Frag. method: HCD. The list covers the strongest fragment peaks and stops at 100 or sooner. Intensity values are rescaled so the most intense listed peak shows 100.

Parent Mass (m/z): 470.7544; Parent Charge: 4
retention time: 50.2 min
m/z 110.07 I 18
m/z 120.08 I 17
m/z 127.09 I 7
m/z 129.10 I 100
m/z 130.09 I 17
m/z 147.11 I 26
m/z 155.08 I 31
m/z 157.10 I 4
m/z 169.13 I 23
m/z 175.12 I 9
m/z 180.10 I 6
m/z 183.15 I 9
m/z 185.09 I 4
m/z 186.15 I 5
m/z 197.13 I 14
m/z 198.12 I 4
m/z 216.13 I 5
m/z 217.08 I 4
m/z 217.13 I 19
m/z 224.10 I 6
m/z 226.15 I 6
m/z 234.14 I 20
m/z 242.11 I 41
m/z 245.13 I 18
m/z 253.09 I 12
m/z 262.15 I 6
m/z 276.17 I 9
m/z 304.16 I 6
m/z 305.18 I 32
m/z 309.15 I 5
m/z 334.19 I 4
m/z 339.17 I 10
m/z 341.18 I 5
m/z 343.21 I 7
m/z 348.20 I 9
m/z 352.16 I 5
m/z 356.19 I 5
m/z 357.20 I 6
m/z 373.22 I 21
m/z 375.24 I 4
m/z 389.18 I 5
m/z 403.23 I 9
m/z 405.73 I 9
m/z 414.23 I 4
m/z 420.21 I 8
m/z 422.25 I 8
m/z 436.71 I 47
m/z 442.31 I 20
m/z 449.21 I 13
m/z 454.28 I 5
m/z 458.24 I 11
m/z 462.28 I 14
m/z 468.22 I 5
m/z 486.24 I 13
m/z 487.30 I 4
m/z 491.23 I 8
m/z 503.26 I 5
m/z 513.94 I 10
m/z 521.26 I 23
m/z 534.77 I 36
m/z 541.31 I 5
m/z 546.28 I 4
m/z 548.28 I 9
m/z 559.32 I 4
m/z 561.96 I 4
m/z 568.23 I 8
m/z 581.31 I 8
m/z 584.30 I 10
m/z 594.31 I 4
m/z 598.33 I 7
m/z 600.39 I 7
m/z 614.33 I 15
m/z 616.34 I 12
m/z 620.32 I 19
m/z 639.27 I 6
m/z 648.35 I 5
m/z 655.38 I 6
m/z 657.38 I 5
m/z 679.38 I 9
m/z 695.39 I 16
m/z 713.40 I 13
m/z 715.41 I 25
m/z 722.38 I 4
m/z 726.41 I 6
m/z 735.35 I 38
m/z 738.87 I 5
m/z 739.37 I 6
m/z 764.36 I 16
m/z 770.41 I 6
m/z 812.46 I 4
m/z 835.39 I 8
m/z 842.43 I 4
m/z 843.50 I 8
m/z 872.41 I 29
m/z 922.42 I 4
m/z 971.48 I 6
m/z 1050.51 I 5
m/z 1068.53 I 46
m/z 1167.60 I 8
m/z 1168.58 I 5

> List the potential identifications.
VPGSPFKVPVHDVTDASK (0.99)

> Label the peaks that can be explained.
{"110.07": "imm(H)", "120.08": "imm(F)", "127.09": "int. PG-CO", "129.10": "y1-H2O", "130.09": "y1-NH3", "147.11": "y1", "155.08": "int. PG", "157.10": "int. SP-CO", "169.13": "a2", "185.09": "int. SP", "197.13": "b2", "216.13": "y2-H2O", "217.08": "int. TD", "217.13": "int. PF-CO", "224.10": "int. PGS-H2O", "226.15": "a3", "234.14": "y2", "242.11": "int. PGS", "245.13": "int. PF", "253.09": "int. HD", "276.17": "int. FK", "305.18": "y3", "334.19": "int. PVH", "339.17": "int. PGSP", "341.18": "b4", "348.20": "b7-H2O²⁺", "352.16": "int. VHD", "357.20": "b7²⁺", "373.22": "int. PFK", "375.24": "int. FKV", "389.18": "int. GSPF", "420.21": "y4", "436.71": "y8²⁺", "449.21": "int. PVHD", "486.24": "int. PGSPF", "513.94": "y14³⁺", "521.26": "y5", "534.77": "y10²⁺", "548.28": "int. PVHDV", "561.96": "y16³⁺", "584.30": "y11²⁺", "594.31": "y17³⁺", "614.33": "int. PGSPFK", "620.32": "y6", "648.35": "y12²⁺", "695.39": "b7-H2O", "713.40": "b7", "722.38": "b14-NH3²⁺", "735.35": "y7", "770.41": "y14²⁺", "812.46": "b8", "842.43": "y16²⁺", "872.41": "y8", "971.48": "y9", "1050.51": "y10-H2O", "1068.53": "y10", "1167.60": "y11"}

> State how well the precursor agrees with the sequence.
The theoretical value, m/z 470.7533, yields a relative error of +2.4 ppm.